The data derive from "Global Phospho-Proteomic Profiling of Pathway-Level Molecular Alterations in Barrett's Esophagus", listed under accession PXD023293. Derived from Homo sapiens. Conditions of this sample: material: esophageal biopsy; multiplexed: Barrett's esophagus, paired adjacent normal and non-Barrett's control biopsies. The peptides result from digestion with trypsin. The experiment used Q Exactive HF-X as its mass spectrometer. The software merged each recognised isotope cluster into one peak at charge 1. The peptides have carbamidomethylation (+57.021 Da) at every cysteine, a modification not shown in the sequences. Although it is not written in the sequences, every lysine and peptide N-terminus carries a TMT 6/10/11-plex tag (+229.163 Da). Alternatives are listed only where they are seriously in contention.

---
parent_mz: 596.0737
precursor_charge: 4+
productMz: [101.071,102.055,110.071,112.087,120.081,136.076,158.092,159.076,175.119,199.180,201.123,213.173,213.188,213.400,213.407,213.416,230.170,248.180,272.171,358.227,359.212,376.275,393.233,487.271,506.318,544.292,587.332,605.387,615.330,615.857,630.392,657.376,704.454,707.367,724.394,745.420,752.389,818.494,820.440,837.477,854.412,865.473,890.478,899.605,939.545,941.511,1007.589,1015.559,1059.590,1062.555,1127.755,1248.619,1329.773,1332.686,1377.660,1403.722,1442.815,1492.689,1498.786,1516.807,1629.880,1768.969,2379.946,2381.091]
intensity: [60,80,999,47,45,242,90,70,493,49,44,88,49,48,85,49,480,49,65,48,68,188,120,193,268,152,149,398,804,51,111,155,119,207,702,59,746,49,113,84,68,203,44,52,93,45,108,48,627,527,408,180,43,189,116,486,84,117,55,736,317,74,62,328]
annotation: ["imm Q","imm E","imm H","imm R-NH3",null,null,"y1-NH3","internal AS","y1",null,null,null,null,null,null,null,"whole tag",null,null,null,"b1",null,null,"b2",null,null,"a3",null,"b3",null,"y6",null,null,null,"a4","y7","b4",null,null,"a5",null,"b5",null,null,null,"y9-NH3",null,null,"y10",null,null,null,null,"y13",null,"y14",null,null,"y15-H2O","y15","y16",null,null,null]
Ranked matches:
1. EQQHLLASADTGRDLTGALR [0.99]
Modified residues: only the fixed ones
Calculated monoisotopic mass: 2380.2662 Da
Share of listed intensity explained: 61%
Bond coverage: 11 of 19
Source protein: Spectrin beta chain, non-erythrocytic 2 (SPTBN2, O15020)
Taxon: Homo sapiens
Observed mass: 2380.266 Da
Order not fixed by the main ion series: S8-D10, T11-R13, L15-L19